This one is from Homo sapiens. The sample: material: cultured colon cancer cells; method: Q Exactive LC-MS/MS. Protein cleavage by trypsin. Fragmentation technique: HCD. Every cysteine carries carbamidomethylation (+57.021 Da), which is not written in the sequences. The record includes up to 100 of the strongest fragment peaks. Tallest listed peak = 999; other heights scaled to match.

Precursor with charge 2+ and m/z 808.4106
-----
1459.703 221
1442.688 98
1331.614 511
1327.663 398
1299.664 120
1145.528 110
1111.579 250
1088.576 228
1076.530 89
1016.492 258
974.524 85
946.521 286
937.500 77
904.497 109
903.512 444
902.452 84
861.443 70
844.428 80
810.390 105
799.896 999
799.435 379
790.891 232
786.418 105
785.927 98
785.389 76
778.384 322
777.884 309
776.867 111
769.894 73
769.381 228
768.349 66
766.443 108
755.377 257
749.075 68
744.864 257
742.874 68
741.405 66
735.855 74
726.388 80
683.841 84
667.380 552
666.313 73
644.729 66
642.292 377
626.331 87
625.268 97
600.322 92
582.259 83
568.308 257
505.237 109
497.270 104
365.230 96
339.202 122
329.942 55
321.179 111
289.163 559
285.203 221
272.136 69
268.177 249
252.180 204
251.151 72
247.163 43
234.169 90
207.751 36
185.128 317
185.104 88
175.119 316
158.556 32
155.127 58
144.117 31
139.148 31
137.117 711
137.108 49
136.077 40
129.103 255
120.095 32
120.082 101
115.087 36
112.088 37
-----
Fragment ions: 112.088 imm R-NH3; 120.082 imm F; 175.119 y1; 268.177 b2-NH3; 272.136 y2-NH3; 285.203 b2; 289.163 y2; 505.237 y4; 600.322 b4; 625.268 y5-NH3; 642.292 y5; 666.313 y10^2; 735.855 y11-NH3^2; 755.377 y6; 799.896 prec-NH3^2; 861.443 b6; 902.452 y7; 946.521 a7; 974.524 b7; 1016.492 y8; 1111.579 b8; 1145.528 y9; 1299.664 a10; 1327.663 b10; 1331.614 y10
Candidates, best first: {"KRWENFIHSENR": "high"}
Formula: C71H106N24O20 | Share of listed intensity explained: 43% | Backbone bonds with an ion: 9 of 11 | Protein: Casein kinase II subunit alpha' (CSNK2A2, P19784)